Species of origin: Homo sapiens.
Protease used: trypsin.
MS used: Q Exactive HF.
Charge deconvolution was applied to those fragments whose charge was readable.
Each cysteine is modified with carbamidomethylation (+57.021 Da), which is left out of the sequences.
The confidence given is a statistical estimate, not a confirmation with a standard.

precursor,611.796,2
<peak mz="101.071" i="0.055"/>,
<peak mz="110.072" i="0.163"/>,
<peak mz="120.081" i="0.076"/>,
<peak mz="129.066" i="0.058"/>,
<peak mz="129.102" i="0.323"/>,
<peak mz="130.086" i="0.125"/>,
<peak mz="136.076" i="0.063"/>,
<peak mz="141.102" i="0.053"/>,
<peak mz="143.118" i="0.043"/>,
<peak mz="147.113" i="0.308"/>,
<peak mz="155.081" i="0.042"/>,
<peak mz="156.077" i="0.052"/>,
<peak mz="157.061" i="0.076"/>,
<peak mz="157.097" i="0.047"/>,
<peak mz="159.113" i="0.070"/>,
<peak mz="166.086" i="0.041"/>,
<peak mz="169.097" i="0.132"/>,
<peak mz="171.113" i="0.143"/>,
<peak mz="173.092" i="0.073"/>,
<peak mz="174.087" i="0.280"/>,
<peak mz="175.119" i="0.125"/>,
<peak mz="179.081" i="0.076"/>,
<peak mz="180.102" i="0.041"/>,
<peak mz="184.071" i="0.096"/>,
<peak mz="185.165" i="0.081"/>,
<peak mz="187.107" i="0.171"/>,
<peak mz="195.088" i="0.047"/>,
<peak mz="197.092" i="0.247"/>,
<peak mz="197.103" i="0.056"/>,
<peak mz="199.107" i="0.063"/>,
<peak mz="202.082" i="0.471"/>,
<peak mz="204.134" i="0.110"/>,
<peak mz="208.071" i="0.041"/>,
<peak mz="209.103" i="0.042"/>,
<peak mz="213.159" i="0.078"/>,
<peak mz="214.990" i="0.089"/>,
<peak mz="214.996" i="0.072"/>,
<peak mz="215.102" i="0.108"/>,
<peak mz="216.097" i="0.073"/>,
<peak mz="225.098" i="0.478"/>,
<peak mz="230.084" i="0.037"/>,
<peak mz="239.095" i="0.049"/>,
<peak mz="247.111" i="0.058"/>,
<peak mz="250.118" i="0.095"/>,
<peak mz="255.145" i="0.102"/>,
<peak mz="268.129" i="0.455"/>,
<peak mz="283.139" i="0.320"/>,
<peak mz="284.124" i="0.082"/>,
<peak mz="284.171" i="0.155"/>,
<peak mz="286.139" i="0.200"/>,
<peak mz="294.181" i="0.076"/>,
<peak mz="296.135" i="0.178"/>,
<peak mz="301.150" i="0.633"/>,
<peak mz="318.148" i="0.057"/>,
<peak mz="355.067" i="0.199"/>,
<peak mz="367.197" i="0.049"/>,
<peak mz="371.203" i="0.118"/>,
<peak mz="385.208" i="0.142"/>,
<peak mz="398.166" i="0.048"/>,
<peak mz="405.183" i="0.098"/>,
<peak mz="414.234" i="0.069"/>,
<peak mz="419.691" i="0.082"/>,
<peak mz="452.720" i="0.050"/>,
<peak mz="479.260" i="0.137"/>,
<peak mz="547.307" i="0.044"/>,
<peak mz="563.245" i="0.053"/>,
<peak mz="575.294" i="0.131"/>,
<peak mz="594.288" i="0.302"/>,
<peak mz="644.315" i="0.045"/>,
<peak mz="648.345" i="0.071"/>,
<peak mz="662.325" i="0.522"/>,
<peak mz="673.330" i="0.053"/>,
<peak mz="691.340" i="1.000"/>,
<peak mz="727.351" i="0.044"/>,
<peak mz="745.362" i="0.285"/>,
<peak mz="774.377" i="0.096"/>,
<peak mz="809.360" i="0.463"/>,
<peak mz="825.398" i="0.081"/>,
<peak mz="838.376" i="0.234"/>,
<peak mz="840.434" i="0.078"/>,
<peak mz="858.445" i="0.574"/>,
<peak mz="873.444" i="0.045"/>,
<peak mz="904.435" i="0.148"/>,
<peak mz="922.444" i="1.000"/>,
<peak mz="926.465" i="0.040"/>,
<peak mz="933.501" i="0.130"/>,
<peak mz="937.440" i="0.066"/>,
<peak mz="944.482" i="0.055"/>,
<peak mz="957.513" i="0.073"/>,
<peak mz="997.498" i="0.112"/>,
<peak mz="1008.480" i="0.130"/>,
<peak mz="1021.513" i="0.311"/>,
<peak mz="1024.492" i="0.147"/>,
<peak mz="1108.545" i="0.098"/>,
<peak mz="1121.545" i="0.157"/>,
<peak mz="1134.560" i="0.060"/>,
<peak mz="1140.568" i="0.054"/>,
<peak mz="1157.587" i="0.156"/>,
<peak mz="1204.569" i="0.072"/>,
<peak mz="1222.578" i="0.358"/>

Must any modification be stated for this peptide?
Yes. Reportable: oxidation on M5.

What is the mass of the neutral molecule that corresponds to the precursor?
1221.577 Da, the result of (m/z minus 1.00728) times 2.

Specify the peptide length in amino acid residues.
Peptide length = 11 residues.

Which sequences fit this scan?
  NSVLM[Oxidation]SGFSHK (confidence 0.99)

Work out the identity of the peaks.
922.444 [y8]; 301.150 [b3]; 858.445 [y8-64]; 662.325 [y6]; 202.082 [b2]; 809.360 [y7]; 129.102 [y1-18]; 283.139 [b3-18]; 1021.513 [y9]; 147.113 [y1]; 745.362 [y7-64]; 174.087 [a2]; 110.072 [imm. H]; 284.171 [y2]; 904.435 [y8-18]; 575.294 [y5]; 130.086 [y1-17]; 371.203 [y3]; 1108.545 [y10]; 405.183 [y7(2+)]; 184.071 [b2-18]; 284.124 [b3-17]; 120.081 [imm. F]; 957.513 [y9-64]; 414.234 [b4]; 452.720 [y8-18(2+)]; 644.315 [y6-18]

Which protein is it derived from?
AMP deaminase 2 (AMPD2, Q01433), residues 746 to 756.